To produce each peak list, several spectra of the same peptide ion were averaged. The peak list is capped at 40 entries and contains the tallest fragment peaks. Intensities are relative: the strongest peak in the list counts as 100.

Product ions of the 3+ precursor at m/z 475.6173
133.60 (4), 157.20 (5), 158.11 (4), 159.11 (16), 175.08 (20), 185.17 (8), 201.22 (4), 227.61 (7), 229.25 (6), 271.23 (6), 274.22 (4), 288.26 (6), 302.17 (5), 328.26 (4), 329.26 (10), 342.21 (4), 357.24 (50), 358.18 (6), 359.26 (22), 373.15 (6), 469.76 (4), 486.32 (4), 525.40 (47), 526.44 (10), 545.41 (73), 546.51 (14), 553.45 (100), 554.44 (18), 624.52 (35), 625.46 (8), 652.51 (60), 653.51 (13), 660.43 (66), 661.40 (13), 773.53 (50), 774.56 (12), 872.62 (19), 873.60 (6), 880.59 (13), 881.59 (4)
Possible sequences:
1. RSIPVVLDWAIR, 99%
Formula: C66H109N19O16; Calculated monoisotopic mass: 1423.8300 Da; Explained intensity: 80%; Residues the ladder does not order: R1-I3
What each peak is:
| m/z | ion |
|---|---|
| 157.20 | y1-H2O |
| 159.11 | imm. W |
| 175.08 | y1 |
| 271.23 | y2-NH3 |
| 288.26 | y2 |
| 329.26 | a3 |
| 342.21 | y3-NH3 |
| 357.24 | b3 |
| 358.18 | b3 isotope |
| 359.26 | y3 |
| 469.76 | precursor-H2O+++ |
| 486.32 | y8++ |
| 545.41 | y4 |
| 546.51 | y4 isotope |
| 553.45 | b5 |
| 554.44 | b5 isotope |
| 652.51 | b6 |
| 653.51 | b6 isotope |
| 660.43 | y5 |
| 661.40 | y5 isotope |
| 773.53 | y6 |
| 774.56 | y6 isotope |
| 872.62 | y7 |
| 873.60 | y7 isotope |
| 880.59 | b8 |
| 881.59 | b8 isotope |

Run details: Source organism: Zea mays. Fragmentation | HCD. The fragment scans are low resolution (about ±0.5 m/z).